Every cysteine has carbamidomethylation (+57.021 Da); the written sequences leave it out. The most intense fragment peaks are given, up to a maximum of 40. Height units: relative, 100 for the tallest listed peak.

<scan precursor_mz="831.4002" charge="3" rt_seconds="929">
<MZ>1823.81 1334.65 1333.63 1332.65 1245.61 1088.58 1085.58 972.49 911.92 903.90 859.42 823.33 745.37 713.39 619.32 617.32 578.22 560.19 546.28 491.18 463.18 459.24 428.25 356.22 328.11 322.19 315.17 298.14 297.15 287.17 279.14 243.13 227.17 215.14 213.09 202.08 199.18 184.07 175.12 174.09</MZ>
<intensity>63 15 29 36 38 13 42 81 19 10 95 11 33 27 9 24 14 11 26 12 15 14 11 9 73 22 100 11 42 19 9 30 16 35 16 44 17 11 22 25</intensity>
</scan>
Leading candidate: NSLIELPDDYSCLLNQASHFR
Confidence: 0.99
PTMs: only the fixed ones
Explained intensity: 80%
Bonds covered: 15 of 20
Precursor neutral mass: 2491.179 Da
Stretches of unproven order: N1-S2, E5-L6, P7-Y10
Peak annotations: 315.17 (b3), 859.42 (y7), 972.49 (y8), 328.11 (int(PDD)), 202.08 (b2), 297.15 (b3-H2O), 1085.58 (y9), 1245.61 (y10), 1332.65 (y11), 215.14 (int(IE-CO)), 745.37 (y6), 243.13 (int(IE)), 546.28 (y4), 174.09 (a2), 617.32 (y5), 322.19 (y2), 175.12 (y1), 911.92 (y15 2+), 287.17 (a3), 199.18 (int(LI-CO)), 213.09 (int(PD)), 227.17 (int(LI)), 459.24 (y3), 491.18 (int(PDDY)), 428.25 (b4), 298.14 (b3-NH3), 184.07 (b2-H2O), 356.22 (int(LIE))

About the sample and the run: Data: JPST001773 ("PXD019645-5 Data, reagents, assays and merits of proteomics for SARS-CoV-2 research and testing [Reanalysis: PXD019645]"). Deep-scale proteomes of cell line models used in SARS-CoV-2 research (Calu-3, Caco-2, ACE2-transfected A549, Vero E6) and proteome changes upon viral infection of Vero E6 cells, reanalysed here. For digestion, trypsin was used. Measured on Orbitrap Fusion Lumos.